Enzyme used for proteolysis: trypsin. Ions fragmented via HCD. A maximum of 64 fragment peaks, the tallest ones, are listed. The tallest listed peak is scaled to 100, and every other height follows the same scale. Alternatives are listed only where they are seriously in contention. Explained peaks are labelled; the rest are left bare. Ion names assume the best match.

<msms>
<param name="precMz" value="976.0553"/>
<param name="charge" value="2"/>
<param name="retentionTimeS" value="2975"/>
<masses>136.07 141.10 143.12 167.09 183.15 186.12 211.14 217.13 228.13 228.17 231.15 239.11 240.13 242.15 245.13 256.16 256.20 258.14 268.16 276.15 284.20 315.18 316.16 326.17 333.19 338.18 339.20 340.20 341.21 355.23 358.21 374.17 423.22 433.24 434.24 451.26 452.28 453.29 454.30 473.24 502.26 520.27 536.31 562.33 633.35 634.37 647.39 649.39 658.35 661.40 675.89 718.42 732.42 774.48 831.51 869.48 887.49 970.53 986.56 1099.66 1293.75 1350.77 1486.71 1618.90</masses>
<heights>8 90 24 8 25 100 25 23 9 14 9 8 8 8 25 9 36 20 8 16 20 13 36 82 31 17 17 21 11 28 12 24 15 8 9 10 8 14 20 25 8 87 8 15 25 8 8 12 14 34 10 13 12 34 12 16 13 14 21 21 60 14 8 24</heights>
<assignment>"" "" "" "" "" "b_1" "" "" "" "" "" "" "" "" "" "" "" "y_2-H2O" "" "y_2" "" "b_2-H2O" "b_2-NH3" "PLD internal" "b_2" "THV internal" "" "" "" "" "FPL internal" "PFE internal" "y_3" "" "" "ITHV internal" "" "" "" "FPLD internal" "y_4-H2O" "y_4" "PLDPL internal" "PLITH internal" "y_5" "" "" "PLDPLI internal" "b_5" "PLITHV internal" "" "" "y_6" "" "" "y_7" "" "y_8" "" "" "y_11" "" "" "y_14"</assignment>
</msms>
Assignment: (cam)-KFPLDPLITHVLPFEK
Estimated probability: 85%
Modified residues: carbamidomethylation on the N-terminus | Chemical formula: C95H147N21O23 | Error: -0.9 ppm | Cleavages seen: 10 of 15 | Precursor neutral mass: 1950.096 Da | Order taken from the database: P3-D5, P6-I8, E15-K16